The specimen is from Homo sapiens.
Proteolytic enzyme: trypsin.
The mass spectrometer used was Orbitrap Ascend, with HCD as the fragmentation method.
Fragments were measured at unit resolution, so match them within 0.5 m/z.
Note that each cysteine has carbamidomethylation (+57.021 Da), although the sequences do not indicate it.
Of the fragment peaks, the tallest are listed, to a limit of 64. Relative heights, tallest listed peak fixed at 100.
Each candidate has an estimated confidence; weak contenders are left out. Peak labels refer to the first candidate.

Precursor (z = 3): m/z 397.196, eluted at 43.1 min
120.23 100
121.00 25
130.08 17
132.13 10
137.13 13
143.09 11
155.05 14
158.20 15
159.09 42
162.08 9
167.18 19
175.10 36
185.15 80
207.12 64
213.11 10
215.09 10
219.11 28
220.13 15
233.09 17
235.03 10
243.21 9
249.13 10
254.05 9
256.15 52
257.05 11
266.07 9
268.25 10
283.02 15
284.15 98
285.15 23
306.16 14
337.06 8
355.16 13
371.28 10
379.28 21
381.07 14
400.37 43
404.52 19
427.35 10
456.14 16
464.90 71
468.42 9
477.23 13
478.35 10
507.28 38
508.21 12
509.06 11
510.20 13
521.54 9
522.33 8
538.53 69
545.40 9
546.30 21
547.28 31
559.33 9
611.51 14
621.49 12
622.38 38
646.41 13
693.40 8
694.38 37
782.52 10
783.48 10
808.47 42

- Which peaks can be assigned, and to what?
  - 120.23: immonium F
- 185.15: y1
- 207.12: a2
- 256.15: y2
- 808.47: y6
- 159.09: immonium W
- 622.38: y5
- 507.28: y4
- 167.18: y1-18
- 508.21: y4 iso1
- 371.28: y3
- 235.03: b2

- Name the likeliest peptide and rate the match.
  FSFWDK(+8)DAR(+10)
Match confidence: 99%
Also possible: none close

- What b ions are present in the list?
  b2.